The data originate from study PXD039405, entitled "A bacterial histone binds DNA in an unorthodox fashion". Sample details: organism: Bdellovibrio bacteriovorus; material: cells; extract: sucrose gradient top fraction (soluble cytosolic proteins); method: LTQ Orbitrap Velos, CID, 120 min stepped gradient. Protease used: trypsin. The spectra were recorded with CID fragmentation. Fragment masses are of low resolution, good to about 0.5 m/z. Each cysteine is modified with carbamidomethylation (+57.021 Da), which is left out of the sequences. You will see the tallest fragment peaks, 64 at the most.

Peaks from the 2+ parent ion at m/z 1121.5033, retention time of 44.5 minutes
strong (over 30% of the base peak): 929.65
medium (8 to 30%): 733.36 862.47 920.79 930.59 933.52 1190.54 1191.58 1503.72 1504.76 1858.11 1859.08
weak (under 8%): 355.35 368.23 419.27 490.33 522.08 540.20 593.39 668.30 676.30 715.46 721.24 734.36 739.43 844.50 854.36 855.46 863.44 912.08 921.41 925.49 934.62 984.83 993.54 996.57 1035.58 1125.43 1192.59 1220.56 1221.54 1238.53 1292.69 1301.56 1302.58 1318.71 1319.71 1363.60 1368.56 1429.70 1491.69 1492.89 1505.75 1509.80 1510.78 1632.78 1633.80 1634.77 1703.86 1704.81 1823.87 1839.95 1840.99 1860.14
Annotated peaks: [(419.27, "y(4)"), (490.33, "y(5) +A"), (676.30, "y(7) +GE"), (733.36, "y(8) +G"), (862.47, "y(9) +E"), (933.52, "y(10) +A"), (1190.54, "y(13) +ADA"), (1318.71, "y(14) +Q"), (1503.72, "y(16) +GQ"), (1632.78, "y(17) +E"), (1703.86, "y(18) +A"), (929.65, "y(20)++ +PG"), (993.54, "y(21)++ +Q"), (739.43, "b(8)"), (1238.53, "b(13)"), (1509.80, "b(16) +AAE"), (1823.87, "b(20)"), (844.50, "y(9)-H2O"), (1301.56, "y(14)-NH3"), (1429.70, "y(15)-NH3"), (1839.95, "y(20)-H2O"), (368.23, "b(4)-NH3"), (593.39, "b(7)-NH3"), (1035.58, "b(11)-NH3"), (1220.56, "b(13)-H2O"), (1292.69, "b(14)-NH3"), (1363.60, "b(15)-NH3"), (1491.69, "b(16)-H2O"), (734.36, "y(8) M+1"), (863.44, "y(9) M+1"), (934.62, "y(10) M+1"), (1191.58, "y(13) M+1"), (1319.71, "y(14) M+1"), (1504.76, "y(16) M+1"), (1510.78, "b(16) M+1"), (1633.80, "y(17) M+1"), (1704.81, "y(18) M+1"), (1840.99, "y(20)-H2O M+1")]
Matches:
#1 QGAQPGAEGQQADAAEGGEASANK (confidence 0.99)
PTMs: none | Elemental formula: C88H140N30O39 | Calculated mass: 2240.9894 Da | Intensity explained: 69% | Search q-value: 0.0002 | Protein match: Chaperone protein DnaK (dnaK, Q6MNF8) | Location: 600-623 | Stretches of unproven order: Q1-A3, P5-G6, G9-Q10, A12-D13, G18-E19, S21-K24